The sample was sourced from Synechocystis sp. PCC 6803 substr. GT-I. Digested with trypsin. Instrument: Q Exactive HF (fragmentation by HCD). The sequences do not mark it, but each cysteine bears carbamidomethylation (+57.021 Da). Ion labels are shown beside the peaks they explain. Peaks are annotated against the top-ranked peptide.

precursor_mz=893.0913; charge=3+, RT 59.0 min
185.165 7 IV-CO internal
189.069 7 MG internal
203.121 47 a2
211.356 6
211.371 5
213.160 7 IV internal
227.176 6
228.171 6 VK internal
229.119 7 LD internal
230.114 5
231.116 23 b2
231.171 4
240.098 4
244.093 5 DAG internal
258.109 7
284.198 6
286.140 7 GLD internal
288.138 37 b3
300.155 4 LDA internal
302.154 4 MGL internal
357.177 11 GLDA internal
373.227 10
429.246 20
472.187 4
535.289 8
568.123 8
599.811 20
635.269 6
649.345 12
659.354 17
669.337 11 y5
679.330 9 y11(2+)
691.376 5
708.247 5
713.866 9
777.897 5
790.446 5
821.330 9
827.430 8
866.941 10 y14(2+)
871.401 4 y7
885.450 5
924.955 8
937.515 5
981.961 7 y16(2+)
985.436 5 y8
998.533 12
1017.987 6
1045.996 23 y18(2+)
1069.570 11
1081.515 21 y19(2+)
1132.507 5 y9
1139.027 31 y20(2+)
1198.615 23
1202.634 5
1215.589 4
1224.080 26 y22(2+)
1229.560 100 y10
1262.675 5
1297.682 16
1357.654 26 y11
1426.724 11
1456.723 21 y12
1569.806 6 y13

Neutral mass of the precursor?
Neutral mass: 2676.252 Da; formula: (m/z − 1.00728) × 3.

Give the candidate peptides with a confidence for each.
  VMGLDAGADDYIVKPFNSDEFFAR: 0.99
Likely interfering peptide: LREM[Oxidation]IPEIAEVEQVL (2+, m/z 892.98): y2 231.17, b5 659.35, b7 885.45, b8 998.53, b9 1069.57, b10 1198.62, b11 1297.68, b12 1426.72